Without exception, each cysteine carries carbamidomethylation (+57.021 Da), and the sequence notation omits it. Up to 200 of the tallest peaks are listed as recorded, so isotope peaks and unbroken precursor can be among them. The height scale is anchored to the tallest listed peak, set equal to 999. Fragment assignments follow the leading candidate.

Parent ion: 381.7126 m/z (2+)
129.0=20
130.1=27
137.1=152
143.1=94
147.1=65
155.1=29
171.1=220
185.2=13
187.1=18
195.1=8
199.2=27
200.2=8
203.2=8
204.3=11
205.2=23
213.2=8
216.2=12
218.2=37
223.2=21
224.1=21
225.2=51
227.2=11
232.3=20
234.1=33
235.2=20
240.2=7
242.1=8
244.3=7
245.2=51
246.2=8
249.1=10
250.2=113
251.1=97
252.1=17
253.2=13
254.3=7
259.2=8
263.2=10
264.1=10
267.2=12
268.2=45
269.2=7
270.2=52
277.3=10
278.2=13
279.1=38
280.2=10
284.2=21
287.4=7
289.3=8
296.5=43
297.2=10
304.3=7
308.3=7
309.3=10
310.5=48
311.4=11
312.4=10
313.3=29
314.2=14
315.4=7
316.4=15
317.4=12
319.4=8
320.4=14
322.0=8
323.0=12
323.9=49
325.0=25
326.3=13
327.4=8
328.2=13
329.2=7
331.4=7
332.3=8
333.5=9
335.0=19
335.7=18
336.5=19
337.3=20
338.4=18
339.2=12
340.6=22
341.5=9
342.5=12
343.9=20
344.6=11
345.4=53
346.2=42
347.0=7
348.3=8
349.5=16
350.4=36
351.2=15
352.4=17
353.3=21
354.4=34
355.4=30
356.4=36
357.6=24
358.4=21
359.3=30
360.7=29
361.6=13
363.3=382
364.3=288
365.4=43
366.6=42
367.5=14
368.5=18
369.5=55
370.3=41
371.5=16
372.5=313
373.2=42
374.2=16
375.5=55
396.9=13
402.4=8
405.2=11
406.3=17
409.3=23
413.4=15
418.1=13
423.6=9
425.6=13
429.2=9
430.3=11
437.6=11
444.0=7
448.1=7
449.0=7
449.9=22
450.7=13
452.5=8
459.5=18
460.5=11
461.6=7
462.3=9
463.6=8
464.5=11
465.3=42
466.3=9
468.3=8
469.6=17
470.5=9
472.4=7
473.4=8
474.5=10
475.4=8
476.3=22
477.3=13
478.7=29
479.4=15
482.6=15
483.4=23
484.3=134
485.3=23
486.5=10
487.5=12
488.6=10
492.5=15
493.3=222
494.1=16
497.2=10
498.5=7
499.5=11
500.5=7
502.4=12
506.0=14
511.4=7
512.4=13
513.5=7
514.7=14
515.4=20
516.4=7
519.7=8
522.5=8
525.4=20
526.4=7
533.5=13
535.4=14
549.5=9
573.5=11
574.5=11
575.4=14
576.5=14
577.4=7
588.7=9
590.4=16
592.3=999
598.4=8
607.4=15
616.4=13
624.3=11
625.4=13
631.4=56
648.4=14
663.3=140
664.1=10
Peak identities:
y1+ +K 147.1
y4+ +SQM 493.3
y5+ +V 592.3
y6+ +A 663.3
b2+ +VA 171.1
b3+ +V 270.2
b5+ +SQ 485.3
y1-NH3+ 130.1
a2+ 143.1
precursor-H2O++ 372.5
y6+ 13C 664.1
Interpretation: VAVSQMK, 0.98
Elemental formula: C32H59N9O10S
Error: +0.1 ppm
Share of listed intensity explained: 34%
Bonds covered: 5 of 6
Source protein: Copper chaperone CopZ (copZ, A6QK48)
Position in protein: 51-57
Precursor neutral mass: 761.411 Da
Order taken from the database: S4-Q5

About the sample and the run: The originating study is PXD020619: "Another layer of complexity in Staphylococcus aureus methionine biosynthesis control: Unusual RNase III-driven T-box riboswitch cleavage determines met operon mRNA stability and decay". Derived from Staphylococcus aureus subsp. aureus str. Newman. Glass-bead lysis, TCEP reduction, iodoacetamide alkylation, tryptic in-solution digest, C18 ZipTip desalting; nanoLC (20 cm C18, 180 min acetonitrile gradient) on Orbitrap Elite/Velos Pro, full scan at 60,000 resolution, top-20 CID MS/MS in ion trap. Digest: trypsin. Note that fragmentation was by CID. The fragment scans are low resolution (about ±0.5 m/z).